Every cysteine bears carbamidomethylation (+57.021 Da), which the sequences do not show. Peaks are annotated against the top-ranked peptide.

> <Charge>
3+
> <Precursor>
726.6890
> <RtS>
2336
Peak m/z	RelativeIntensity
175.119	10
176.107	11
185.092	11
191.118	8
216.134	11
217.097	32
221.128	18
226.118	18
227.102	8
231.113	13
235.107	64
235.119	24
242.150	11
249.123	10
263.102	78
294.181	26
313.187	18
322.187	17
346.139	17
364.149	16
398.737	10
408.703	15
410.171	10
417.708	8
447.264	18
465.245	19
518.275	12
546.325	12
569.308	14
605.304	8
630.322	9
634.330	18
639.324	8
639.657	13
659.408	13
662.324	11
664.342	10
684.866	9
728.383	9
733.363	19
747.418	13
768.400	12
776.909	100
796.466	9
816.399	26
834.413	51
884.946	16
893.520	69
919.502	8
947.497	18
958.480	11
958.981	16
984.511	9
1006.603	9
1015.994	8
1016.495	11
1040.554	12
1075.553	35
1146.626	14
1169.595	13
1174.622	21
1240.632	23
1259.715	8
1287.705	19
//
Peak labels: {"a2+": 235.107, "b2+": 263.102, "y2+": 294.181, "int PSK": 313.187, "int DFT-H2O": 346.139, "int DFT": 364.149, "b3+": 410.171, "y4+": 569.308, "y16+++": 639.324, "y16+++ M+1": 639.657, "y11++": 684.866, "y12++": 728.383, "y13-NH3++": 768.400, "y13++": 776.909, "y15++": 884.946, "y16++": 958.480, "y16++ M+1": 958.981, "y17++": 1015.994, "y17++ M+1": 1016.495, "y8+": 1040.554, "y9+": 1169.595, "y10+": 1240.632}
Best candidate: FDFTDPSKAESIRDFQFK
Assignment confidence: confident
Alternative assignments: -
Mods: none
Error: +1.0 ppm
Explained intensity: 42%
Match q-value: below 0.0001
Protein: DUF3010 domain-containing protein (VSAL_II0589, B6ERL0)
Measured neutral mass: 2177.045 Da

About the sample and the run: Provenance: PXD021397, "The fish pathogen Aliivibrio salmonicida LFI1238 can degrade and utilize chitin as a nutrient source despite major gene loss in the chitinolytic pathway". The analysed material came from Aliivibrio salmonicida LFI1238. The study tests whether the fish pathogen Aliivibrio salmonicida LFI1238 can degrade and use chitin despite gene decay in its chitinolytic pathway. Proteomics was done on cultures grown on beta-chitin as the sole carbon source, split into supernatant, cell pellet and substrate-bound fractions, to detect the chitinase and lytic polysaccharide monooxygenases. Conditions of this sample: strain: LFI1238; medium: minimal medium with 1% beta-chitin as sole carbon source; time: mid-exponential phase. The digest was prepared with trypsin. Instrument: Q Exactive (fragmentation by HCD).